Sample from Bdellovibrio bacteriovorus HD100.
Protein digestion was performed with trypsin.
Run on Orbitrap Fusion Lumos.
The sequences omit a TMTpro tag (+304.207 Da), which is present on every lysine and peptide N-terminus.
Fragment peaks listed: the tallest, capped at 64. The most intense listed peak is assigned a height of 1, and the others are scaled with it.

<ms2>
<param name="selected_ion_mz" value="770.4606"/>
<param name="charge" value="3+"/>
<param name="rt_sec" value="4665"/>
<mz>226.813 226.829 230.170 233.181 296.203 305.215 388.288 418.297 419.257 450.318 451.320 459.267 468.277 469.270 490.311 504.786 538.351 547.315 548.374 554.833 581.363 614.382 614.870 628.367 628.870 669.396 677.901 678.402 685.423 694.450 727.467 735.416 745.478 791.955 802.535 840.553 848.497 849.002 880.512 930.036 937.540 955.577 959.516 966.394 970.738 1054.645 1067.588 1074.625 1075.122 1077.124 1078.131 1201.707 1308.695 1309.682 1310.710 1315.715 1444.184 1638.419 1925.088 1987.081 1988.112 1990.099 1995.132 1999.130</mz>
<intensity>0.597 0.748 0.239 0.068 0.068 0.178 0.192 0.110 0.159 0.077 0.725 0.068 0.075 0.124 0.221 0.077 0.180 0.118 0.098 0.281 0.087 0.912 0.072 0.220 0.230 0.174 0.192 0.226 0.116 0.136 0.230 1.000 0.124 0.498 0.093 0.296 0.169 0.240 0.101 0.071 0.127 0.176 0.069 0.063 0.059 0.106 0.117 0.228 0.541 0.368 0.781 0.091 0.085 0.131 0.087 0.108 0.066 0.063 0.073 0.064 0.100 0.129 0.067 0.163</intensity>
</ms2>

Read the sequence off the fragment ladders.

A precursor at m/z 770.4606 with charge 3+ means a neutral mass of 2308.360 Da.

Series: y; read from: C-terminus; start: water plus a proton (19.018):
y1 451.320: +432.302 = K(+304.21)
y2 614.382: +163.062 = Y
y3 727.467: +113.085 = L/I
y4 840.553: +113.086 = L/I
y5 955.577: +115.024 = D
y6 1054.645: +99.068 = V
y7 1201.707: +147.062 = F
Delta mass, final y ion to intact peptide (MH+): 1107.66 = a gap, not read here

Reading the b ions from the N-terminus, with a proton (1.007) as the start:
b1 419.257: +418.250 = N with the terminal +304.21
b2 547.315: +128.058 = Q

Between the cleavages of b 547.315 and y 1201.707, by the precursor mass: 561.35 = maybe E + K(+304.21); order not shown

Reading, N- to C-terminus: NQ[561.35 Da]FVDLLYK (unresolved stretches are given as masses). Any L could be I.

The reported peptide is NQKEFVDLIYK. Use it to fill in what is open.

Gap 561.35 -> K[+304.2071]E (561.345)
Whole peptide: calculated 2308.361 Da, measured 2308.360.

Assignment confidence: confident, 99%
Ions assigned:
305.215,cleaved tag
419.257,b1+
451.320,y1+
490.311,b3++
547.315,b2+
554.833,b4++
614.382,y2+
628.367,b5++
628.870,b5++ 13C
677.901,b6++
678.402,b6++ 13C
727.467,y3+
735.416,b7++
791.955,b8++
840.553,y4+
848.497,b9++
849.002,b9++ 13C
930.036,b10++
937.540,y10-NH3++
955.577,y5+
1054.645,y6+
1201.707,y7+